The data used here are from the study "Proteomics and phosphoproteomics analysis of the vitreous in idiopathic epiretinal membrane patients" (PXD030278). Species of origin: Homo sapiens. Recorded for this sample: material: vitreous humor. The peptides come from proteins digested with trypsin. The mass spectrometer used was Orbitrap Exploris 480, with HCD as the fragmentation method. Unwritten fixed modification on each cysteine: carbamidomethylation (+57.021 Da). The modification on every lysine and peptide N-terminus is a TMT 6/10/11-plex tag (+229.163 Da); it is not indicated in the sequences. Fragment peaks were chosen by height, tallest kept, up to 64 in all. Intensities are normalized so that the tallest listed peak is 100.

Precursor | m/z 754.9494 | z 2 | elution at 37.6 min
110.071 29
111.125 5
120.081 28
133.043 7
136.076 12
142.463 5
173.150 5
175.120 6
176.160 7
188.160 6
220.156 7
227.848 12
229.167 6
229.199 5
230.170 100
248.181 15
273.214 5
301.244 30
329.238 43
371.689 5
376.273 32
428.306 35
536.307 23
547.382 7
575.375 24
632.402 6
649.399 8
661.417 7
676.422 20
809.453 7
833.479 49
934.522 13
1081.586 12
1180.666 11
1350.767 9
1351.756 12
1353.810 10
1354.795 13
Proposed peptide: VVFTPSICK
Match confidence: very strong
Also possible: none in contention
Share of listed intensity explained: 69%; Cleavages seen: 7 of 8; Observed mass: 1507.884 Da; Residues whose order the peaks leave open: P5-S6
What each peak is:
120.081	imm(F)
133.043	imm(C(cam))
230.170	tag ion
301.244	a1+
329.238	b1+
376.273	y1+
428.306	b2+
536.307	y2+
547.382	a3+
575.375	b3+
649.399	y3+
676.422	b4+
833.479	y5+
934.522	y6+
1081.586	y7+
1180.666	y8+